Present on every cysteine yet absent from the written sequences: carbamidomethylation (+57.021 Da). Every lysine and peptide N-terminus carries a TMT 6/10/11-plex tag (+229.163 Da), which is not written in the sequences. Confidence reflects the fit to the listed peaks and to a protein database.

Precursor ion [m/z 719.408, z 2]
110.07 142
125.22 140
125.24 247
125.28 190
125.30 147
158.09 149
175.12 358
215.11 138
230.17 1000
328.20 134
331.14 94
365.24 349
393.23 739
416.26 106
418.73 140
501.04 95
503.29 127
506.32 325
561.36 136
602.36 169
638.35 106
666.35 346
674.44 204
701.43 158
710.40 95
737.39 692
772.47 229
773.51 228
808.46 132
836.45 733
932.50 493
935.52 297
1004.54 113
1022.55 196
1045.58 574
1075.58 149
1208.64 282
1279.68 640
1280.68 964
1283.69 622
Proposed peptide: YLCAVVSALGR
Probability correct: 0.99
Mods: only the fixed ones
Formula: C61[13C]4H109N16[15N]O17S
Calculated monoisotopic mass: 1436.8013 Da
Matched intensity: 66%
Backbone bonds with an ion: 8 of 10
Source protein: Hemoglobin subunit beta-1 (hbb1, P84610)
Location: 134-144
Taxon: Gadus morhua
Residues the ladder does not order: A8-G10
Marked peaks:
110.07 142 <n/a>
125.22 140 <n/a>
125.24 247 <n/a>
125.28 190 <n/a>
125.30 147 <n/a>
158.09 149 <y(1)-NH3>
175.12 358 <y(1)>
215.11 138 <y(2)-NH3>
230.17 1000 <intact tag>
328.20 134 <y(3)-NH3>
331.14 94 <internal-CAV>
365.24 349 <a(1)>
393.23 739 <b(1)>
416.26 106 <y(4)>
418.73 140 <n/a>
501.04 95 <n/a>
503.29 127 <y(5)>
506.32 325 <b(2)>
561.36 136 <n/a>
602.36 169 <y(6)>
638.35 106 <a(3)>
666.35 346 <b(3)>
674.44 204 <n/a>
701.43 158 <y(7)>
710.40 95 <p-H2O++>
737.39 692 <b(4)>
772.47 229 <y(8)>
773.51 228 <n/a>
808.46 132 <a(5)>
836.45 733 <b(5)>
932.50 493 <y(9)>
935.52 297 <b(6)>
1004.54 113 <b(7)-H2O>
1022.55 196 <b(7)>
1045.58 574 <y(10)>
1075.58 149 <b(8)-H2O>
1208.64 282 <n/a>
1279.68 640 <n/a>
1280.68 964 <n/a>
1283.69 622 <n/a>

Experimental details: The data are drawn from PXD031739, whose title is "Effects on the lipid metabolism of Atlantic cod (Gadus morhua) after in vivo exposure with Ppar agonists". organism=Gadus morhua. Conditions of this sample: material: liver. Protease: trypsin. For these measurements the instrument was Q Exactive and fragmentation was done by HCD.